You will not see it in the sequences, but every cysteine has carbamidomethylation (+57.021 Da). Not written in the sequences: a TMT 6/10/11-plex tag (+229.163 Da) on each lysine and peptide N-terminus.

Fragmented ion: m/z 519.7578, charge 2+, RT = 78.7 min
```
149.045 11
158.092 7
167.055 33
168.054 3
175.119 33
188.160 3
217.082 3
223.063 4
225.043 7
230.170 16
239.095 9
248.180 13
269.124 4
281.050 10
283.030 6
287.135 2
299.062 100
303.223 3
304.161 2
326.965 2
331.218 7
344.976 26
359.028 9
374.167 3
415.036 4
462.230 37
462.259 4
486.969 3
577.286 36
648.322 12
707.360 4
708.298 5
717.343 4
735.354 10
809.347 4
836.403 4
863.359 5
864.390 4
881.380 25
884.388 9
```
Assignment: TMDASER - 0.99
Molecular formula: C38[13C]4H72N11[15N]O16S
Bonds covered: 6 of 6
Protein match: Aldehyde dehydrogenase 1A1 (ALDH1A1, P00352)
Neutral mass: 1037.501 Da
Peak annotations: y4 at 462.230 | b3 at 577.286 | y1 at 175.119 | cleaved tag at 230.170 | b4 at 648.322 | b5 at 735.354 | b1 at 331.218 | y1-NH3 at 158.092 | y6 at 708.298 | a6 at 836.403 | b2 at 462.259 | a5 at 707.360 | b6 at 864.390 | b5-H2O at 717.343 | a1 at 303.223 | y3-NH3 at 374.167 | y2-NH3 at 287.135 | y2 at 304.161

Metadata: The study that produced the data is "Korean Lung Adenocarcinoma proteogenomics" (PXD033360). The sample was sourced from Homo sapiens. Digestion: trypsin. The peptide ions were fragmented by HCD; the mass spectrometer was Q Exactive.